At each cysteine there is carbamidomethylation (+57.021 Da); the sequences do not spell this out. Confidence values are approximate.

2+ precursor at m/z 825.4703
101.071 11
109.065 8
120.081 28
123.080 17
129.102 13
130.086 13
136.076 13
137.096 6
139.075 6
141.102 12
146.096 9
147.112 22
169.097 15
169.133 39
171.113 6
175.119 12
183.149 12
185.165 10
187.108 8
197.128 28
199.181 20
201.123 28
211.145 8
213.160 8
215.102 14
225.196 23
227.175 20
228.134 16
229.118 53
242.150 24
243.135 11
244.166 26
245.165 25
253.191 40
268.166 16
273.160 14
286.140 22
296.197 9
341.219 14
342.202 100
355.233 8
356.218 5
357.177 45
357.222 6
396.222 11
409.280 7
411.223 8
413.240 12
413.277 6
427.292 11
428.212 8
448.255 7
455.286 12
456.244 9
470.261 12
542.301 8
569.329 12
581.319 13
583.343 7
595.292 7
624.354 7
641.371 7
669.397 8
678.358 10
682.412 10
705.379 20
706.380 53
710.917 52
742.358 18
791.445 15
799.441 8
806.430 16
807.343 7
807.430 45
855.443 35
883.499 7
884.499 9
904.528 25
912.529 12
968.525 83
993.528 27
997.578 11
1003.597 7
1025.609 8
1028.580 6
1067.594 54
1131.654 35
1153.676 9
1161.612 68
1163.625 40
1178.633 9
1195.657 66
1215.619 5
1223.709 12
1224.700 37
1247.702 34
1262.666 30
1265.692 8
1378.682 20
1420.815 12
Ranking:
  IDLIQVIIFM[+15.9949]GFPK (near certain)
Mass error: -0.1 ppm
Bonds covered: 11 of 13
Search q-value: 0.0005
Observed mass: 1648.926 Da
Order not shown by the fragments: I1-D2, G11-F12
Fragment ions: 101.07 is imm. Q, 120.08 is imm. F, 129.10 is y1-H2O, 130.09 is y1-NH3, 147.11 is y1, 201.12 is a2, 229.12 is b2, 244.17 is y2, 341.22 is int IQV, 342.20 is b3, 355.23 is int LIQ, 427.29 is a4, 448.26 is y4, 455.29 is b4, 470.26 is int DLIQ, 583.34 is b5, 595.29 is y5, 678.36 is y6-CH4SO, 682.41 is b6, 742.36 is y6, 791.45 is y7-CH4SO, 855.44 is y7, 904.53 is y8-CH4SO, 968.53 is y8, 1003.60 is y9-CH4SO, 1067.59 is y9, 1131.65 is y10-CH4SO, 1178.63 is y10-NH3, 1195.66 is y10

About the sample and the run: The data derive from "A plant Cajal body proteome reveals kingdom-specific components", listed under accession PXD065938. The sample comes from Nicotiana benthamiana. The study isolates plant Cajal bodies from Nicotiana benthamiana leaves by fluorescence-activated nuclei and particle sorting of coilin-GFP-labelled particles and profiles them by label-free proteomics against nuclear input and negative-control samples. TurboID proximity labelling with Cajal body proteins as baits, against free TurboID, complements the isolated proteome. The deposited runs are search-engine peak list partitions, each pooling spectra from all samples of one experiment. Sample details: material: leaf nuclear fractions and isolated Cajal bodies; extract: fluorescence-activated sorted nuclei and particles, crosslink reversed; method: label-free, Orbitrap Exploris 480, top20 HCD; pooled peak list. Proteins were subjected to digestion with trypsin. These are deconvoluted peaks, so an ion of higher charge, the precursor included, can appear at its 1+ m/z.